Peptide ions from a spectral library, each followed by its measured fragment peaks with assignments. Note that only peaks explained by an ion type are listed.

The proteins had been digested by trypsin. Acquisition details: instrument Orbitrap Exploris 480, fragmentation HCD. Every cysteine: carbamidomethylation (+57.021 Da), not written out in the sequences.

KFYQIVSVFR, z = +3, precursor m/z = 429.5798
120.08;244 <immonium F>
136.08;161 <immonium Y>
158.09;76 <y1-NH3>
175.12;268 <y1>
305.16;169 <y2-NH3>
322.19;126 <y2>
405.21;51 <internal YQI>
421.26;91 <y3>
439.23;38 <b3>
508.29;999 <y4>
550.27;152 <b4-NH3>
567.29;141 <b4>
607.36;281 <y5>
652.38;94 <a5>
663.35;86 <b5-NH3>
680.37;158 <b5>
Reliability: confident, 99%

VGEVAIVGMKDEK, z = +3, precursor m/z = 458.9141
129.10;599 <a2>
130.09;85 <y1-NH3>
143.12;232 <internal VA-CO>
147.11;175 <y1>
157.10;439 <b2>
157.13;253 <internal AI-CO>
159.08;191 <internal GE-CO>
171.11;152 <internal VA>
185.13;161 <internal AI>
185.17;201 <internal IV-CO>
187.07;536 <internal GE>
201.12;210 <internal EV-CO>
213.16;138 <internal IV>
229.12;83 <internal EV>
258.14;372 <a3>
276.15;243 <y2>
284.20;120 <internal VAI>
286.14;769 <b3>
300.16;99 <internal EVA>
357.18;533 <internal GEVA>
391.18;173 <y3>
403.71;120 <y7^2>
432.19;142 <internal GMKD>
456.25;114 <b5>
495.77;154 <y9^2>
519.28;170 <y4>
545.30;114 <y10^2>
638.33;139 <y12^2>
650.32;123 <y5>
689.33;74 <y6-H2O>
707.34;889 <y6>
788.39;68 <y7-H2O>
806.41;999 <y7>
919.49;411 <y8>
990.53;472 <y9>
Reliability: confident, 99%

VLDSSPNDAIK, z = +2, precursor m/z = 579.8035
129.10;142 <y1-H2O>
130.09;85 <y1-NH3>
147.11;167 <y1>
185.17;999 <a2>
201.12;53 <internal LD-CO>
213.16;241 <b2>
229.12;65 <internal LD>
327.13;88 <internal PND>
328.18;68 <b3>
331.24;68 <y3>
398.17;86 <internal PNDA>
446.26;42 <y4>
511.25;48 <internal PNDAI>
657.36;358 <y6>
744.39;171 <y7>
831.42;258 <y8>
928.44;69 <y9-H2O>
946.45;779 <y9>
1059.54;166 <y10>
Reliability: confident, 99%

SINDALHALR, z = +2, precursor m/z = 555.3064
158.09;37 <y1-NH3>
173.13;999 <a2>
175.12;200 <y1>
183.11;39 <b2-H2O>
200.14;50 <internal IN-CO>
201.12;197 <b2>
228.13;51 <internal IN>
230.08;54 <internal ND>
288.20;42 <y2>
340.71;52 <y6^2>
359.24;98 <y3>
398.23;59 <y7^2>
437.21;49 <internal DALH>
446.74;42 <y8-NH3^2>
455.25;99 <y8^2>
496.30;145 <y4>
609.38;147 <y5>
680.42;279 <y6>
778.42;37 <y7-NH3>
795.45;237 <y7>
892.47;88 <y8-NH3>
909.49;468 <y8>
Reliability: confident, 99%